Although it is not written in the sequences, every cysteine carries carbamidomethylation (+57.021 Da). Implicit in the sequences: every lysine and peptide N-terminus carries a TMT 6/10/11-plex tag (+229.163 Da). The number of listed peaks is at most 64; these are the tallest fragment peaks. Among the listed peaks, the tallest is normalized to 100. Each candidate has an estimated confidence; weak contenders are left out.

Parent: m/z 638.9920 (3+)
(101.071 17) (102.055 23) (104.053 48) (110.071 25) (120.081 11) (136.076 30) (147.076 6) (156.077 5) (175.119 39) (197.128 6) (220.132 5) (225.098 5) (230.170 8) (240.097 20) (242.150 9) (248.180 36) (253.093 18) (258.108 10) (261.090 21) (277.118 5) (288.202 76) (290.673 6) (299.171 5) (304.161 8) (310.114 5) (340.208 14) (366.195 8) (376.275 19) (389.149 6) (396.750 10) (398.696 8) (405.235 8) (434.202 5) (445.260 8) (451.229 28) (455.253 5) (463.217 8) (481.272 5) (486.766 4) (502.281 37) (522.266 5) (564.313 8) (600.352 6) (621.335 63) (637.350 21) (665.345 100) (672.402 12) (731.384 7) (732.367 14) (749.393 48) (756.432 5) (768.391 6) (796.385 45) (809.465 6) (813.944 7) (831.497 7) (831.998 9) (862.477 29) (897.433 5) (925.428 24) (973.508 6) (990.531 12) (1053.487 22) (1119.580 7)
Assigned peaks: immonium Q = 101.071, immonium E = 102.055, immonium M = 104.053, immonium F = 120.081, immonium Y = 136.076, y1 = 175.119, whole tag = 230.170, int. EQ-H2O = 240.097, int. QL = 242.150, int. EQ = 258.108, int. ME = 261.090, int. FE = 277.118, int. LQG = 299.171, y2 = 304.161, y6-H2O(2+) = 366.195, int. MEQ = 389.149, y3-NH3 = 434.202, b3 = 445.260, y3 = 451.229, y8-H2O(2+) = 486.766, b4 = 502.281, y4 = 564.313, y5 = 621.335, a5 = 637.350, b5 = 665.345, y6-H2O = 731.384, y6-NH3 = 732.367, y6 = 749.393, a6 = 768.391, b6 = 796.385, y7 = 862.477, a7 = 897.433, b7 = 925.428, y8-NH3 = 973.508, y8 = 990.531, b8 = 1053.487, y9 = 1119.580
Leading candidate: SGAGYMEQLQGIFER
Reliability: 99%
PTMs: only the fixed ones | Error: +1.7 ppm | Bond coverage: 12 of 14 | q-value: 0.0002 | Protein match: 2,3-bisphosphoglycerate-independent phosphoglycerate mutase (gpmI, A0ABX6NBA1) | Position in protein: 161-175 | Organism: Oceanidesulfovibrio marinus | Precursor neutral mass: 1913.954 Da | Stretches of unproven order: S1-A3

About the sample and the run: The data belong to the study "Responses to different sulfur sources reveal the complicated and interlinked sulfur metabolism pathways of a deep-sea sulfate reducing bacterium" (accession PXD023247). The sample was taken from Oceanidesulfovibrio marinus. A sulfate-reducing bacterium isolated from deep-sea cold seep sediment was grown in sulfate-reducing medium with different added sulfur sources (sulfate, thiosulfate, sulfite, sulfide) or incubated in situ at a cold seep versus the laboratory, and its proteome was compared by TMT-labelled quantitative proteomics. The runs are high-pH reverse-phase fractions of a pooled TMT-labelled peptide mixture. Sample details: run type: fraction series; strain: CS1; material: cells. The digesting enzyme was trypsin. Instrument = Q Exactive Plus; fragmentation = HCD.